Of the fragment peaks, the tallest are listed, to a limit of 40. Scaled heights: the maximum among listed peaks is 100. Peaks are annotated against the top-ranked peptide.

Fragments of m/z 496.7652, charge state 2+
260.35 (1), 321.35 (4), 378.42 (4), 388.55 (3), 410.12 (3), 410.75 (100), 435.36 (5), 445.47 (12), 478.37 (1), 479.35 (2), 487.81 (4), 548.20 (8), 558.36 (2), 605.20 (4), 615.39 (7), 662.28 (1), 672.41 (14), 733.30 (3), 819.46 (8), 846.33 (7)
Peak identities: {"445.47": "y5+", "558.36": "y6+", "615.39": "y7+", "672.41": "y8+", "819.46": "y9+", "410.12": "y9++", "321.35": "b2+", "435.36": "b4+", "548.20": "b5+", "605.20": "b6+", "662.28": "b7+", "733.30": "b8+", "846.33": "b9+", "487.81": "parent-H2O++"}
Match: (ac)-MFGGLGGALK
Chance of being right: 99%
Theoretical neutral mass: 991.5161 Da; Precursor mass error: -0.2 ppm; Backbone bonds with an ion: 9 of 9; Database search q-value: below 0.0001; Taxon: Bemisia tabaci; Precursor neutral mass: 991.516 Da; Order not fixed by the main ion series: none

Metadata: Sample: Bemisia tabaci. Experimental condition: material: whole adult insects; medium: cotton seedlings. Proteins were subjected to digestion with trypsin. The data come from LTQ Orbitrap Velos. Fragments were measured at unit resolution, so match them within 0.5 m/z.